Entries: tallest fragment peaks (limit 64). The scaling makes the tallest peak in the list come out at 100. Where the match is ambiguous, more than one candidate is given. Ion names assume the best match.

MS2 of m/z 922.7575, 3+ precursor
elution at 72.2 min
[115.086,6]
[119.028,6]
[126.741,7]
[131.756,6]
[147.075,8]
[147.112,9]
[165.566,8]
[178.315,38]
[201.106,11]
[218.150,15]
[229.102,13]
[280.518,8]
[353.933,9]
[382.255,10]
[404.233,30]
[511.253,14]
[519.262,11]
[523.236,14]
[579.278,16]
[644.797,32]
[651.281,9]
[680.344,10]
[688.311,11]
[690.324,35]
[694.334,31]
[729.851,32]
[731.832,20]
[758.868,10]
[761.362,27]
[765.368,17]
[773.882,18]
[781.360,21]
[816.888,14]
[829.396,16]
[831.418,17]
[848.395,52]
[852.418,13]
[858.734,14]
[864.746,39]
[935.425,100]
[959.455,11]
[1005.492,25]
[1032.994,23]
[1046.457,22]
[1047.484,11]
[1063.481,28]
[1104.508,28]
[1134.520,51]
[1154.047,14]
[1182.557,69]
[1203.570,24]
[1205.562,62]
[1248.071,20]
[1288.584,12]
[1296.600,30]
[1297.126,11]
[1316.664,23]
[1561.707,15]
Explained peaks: 147.075 -> a(2); 147.112 -> y(1); 201.106 -> PM-CO internal; 218.150 -> y(2); 229.102 -> PM internal; 404.233 -> y(3); 519.262 -> y(4); 523.236 -> y(10)-H2O^2; 690.324 -> y(6); 731.832 -> b(13)^2; 761.362 -> y(7); 781.360 -> b(14)^2; 816.888 -> b(15)^2; 848.395 -> y(8); 864.746 -> y(24)^3; 935.425 -> y(9); 959.455 -> y(18)^2; 1005.492 -> b(9); 1032.994 -> y(19)^2; 1046.457 -> y(10)-NH3; 1063.481 -> y(10); 1134.520 -> y(11); 1154.047 -> y(21)^2; 1182.557 -> y(22)^2; 1205.562 -> y(12); 1248.071 -> y(23)^2; 1296.600 -> y(24)^2; 1561.707 -> b(14)
Peptide: SSPMGELFRPDNMVAAQSSAGNN[+0.9840]WAK (prob. 90%); SSPMGELFRPDNMVAAQSSAGN[+0.9840]NWAK (prob. 5%)
The peaks do not settle the modification site.
Molecular formula: C117H180N34O40S2
Monoisotopic mass: 2765.2537 Da
Mass error: -1.1 ppm
Bond coverage: 19 of 25
Order taken from the database: E6-L7, P10-M13, G21-N22

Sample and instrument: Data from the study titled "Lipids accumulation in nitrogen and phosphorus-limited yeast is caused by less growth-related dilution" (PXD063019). The study covers Yarrowia lipolytica and Rhodotorula toruloides. Sample details: strain: IFO0880; material: cells; method: label-free data-dependent acquisition, Orbitrap Fusion Lumos. Peptides were produced with trypsin as the protease. The fragmentation method was HCD.